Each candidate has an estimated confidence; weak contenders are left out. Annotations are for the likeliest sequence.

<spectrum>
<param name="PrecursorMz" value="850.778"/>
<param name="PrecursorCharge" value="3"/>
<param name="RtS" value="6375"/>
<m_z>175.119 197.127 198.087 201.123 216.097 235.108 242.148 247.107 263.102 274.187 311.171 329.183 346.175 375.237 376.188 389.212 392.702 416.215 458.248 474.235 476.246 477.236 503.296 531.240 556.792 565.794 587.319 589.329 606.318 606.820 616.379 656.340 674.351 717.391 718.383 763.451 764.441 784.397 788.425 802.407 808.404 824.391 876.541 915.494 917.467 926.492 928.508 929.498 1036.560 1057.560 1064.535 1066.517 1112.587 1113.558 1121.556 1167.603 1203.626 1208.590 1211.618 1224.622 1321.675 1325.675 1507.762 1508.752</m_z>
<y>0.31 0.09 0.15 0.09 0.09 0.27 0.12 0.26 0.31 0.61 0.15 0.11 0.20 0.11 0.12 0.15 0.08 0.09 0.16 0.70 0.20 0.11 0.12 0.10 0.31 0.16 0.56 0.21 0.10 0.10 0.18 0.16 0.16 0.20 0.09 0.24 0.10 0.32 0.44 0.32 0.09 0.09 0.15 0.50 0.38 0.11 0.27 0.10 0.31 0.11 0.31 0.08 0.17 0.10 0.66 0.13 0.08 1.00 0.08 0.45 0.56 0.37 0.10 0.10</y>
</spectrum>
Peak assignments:
ion	m/z
y1	175.119
int SQ-H2O	198.087
int LS	201.123
int SQ	216.097
int QL	242.148
b2	247.107
y2	274.187
int QLS-H2O	311.171
int QLS	329.183
b3	346.175
y3	389.212
b4	474.235
y4	476.246
b5	587.319
y5	589.329
b6-H2O	656.340
b6	674.351
y6	717.391
b7-H2O	784.397
y7	788.425
b7	802.407
b8	915.494
y8	917.467
y9	1064.535
b10-NH3	1113.558
y10	1121.556
y11	1208.590
y12	1321.675
y14	1507.762
Possible peptides:
  [Delta:H(2)C(2)]-YGVQLSQIQSVISGFEAQLSDVR (confidence 85%)
Monoisotopic mass: 2549.3126 Da; Intensity explained: 62%; Backbone bonds with an ion: 20 of 22; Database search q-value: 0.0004; Source protein: Keratin, type I cytoskeletal 19 (Krt19, P19001); Organism: Mus musculus; Precursor neutral mass: 2549.312 Da; Stretches of unproven order: Y1-G2, S10-V11

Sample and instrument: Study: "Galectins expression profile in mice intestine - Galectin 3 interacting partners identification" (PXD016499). Biological source: Mus musculus. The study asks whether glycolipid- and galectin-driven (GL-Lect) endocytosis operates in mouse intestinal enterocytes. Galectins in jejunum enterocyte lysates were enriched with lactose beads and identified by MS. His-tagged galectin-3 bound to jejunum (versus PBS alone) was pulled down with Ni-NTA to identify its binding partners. Sample conditions: strain: C57BL/6; material: jejunum enterocytes. Cleavage enzyme: trypsin. Ions fragmented via HCD.